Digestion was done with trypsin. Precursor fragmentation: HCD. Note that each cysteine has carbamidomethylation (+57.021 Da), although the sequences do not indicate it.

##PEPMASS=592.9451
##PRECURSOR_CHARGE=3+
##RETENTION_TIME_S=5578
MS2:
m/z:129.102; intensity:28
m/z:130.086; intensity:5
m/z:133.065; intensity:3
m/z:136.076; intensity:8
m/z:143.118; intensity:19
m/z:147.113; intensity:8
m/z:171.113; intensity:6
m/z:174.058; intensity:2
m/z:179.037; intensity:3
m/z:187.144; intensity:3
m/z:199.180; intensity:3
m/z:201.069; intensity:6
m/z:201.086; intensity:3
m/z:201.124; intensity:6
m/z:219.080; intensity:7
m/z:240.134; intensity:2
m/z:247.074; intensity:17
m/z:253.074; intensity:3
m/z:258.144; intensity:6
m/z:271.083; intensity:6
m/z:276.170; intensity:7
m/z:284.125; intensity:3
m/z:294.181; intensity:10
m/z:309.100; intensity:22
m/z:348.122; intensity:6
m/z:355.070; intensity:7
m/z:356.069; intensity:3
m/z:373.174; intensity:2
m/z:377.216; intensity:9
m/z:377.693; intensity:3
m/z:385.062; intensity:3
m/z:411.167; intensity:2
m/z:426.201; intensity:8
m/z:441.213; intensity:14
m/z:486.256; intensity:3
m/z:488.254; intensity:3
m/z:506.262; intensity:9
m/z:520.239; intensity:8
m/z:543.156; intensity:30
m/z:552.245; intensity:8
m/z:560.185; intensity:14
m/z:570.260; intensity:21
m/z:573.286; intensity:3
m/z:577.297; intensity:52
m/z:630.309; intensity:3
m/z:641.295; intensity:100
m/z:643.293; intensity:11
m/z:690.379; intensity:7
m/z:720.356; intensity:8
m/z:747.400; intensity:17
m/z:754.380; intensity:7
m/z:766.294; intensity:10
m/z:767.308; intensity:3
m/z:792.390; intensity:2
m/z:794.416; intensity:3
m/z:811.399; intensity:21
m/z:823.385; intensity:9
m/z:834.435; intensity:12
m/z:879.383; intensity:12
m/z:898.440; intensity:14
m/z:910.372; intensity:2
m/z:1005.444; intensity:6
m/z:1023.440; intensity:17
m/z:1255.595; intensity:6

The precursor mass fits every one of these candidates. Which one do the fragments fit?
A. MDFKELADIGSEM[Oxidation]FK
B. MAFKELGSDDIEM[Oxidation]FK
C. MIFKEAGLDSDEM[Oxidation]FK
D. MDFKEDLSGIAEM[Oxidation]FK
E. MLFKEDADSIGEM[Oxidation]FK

Best fit: D
Matched b and y ions stand at 7 for A, 5 for B, 5 for C, 16 for D and 5 for E.

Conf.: 99%
What each peak is:
y1 +K 147.113
y2 +F 294.181
y3 +M[Oxidation] 441.213
y4 +E 570.260
y5 +A 641.295
y6 +I 754.380
y6++ 377.693
y7 +G 811.399
y8 +S 898.440
y9++ +L 506.262
y11 +ED 1255.595
y14++ +DFK 823.385
b2 +MD 247.074
b6 766.294
b7 +L 879.383
b9 +SG 1023.440
y1-H2O 129.102
y1-NH3 130.086
y2-H2O 276.170
y3-CH4SO 377.216
y4-H2O 552.245
y5-CH4SO 577.297
y6-CH4SO 690.379
y7-CH4SO 747.400
y8-CH4SO 834.435
b9-H2O 1005.444
a2 219.080
internal-GI-CO 143.118
internal-GI 171.113
internal-AE 201.086
internal-LS 201.124
internal-KE-H2O 240.134
internal-KE 258.144
internal-AEM[Oxidation] 348.122
internal-KEDL 486.256
internal-DFKE 520.239